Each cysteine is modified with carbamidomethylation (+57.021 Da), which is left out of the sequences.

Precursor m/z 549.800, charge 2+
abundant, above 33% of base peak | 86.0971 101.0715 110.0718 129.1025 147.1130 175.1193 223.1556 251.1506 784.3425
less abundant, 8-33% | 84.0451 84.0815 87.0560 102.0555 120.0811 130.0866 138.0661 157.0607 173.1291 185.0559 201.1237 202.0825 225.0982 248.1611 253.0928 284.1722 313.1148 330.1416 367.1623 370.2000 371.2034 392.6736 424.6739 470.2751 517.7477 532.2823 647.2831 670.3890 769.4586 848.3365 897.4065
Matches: {"SNQVSLVSHK": "high"}
Modifications: none; Formula: C46H79N15O16; Explained intensity: 53%; Backbone bonds with an ion: 7 of 9; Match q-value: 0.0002; Taxon: Caenorhabditis elegans; Measured neutral mass: 1097.585 Da; Residues the ladder does not order: S1-N2, S5-L6
Matched peaks: y1+ at 147.11, y2+ at 284.17, y3+ at 371.20, y4+ at 470.28, y6+ at 670.39, y7+ at 769.46, b2+ at 202.08, b3+ at 330.14, y1-H2O+ at 129.10, y1-NH3+ at 130.09, b2-NH3+ at 185.06, b3-NH3+ at 313.11, imm Q-NH3 at 84.05, imm K-NH3 at 84.08, imm L/I at 86.10, imm N at 87.06, imm Q at 101.07, imm H at 110.07

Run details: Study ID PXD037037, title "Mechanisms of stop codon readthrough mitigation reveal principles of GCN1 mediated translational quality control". The study's record names Caenorhabditis elegans and Homo sapiens. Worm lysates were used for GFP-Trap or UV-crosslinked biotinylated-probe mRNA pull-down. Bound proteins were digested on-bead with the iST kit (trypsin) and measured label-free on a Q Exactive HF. Enzyme used for proteolysis: trypsin. Which instrument and fragmentation? Q Exactive HF and HCD.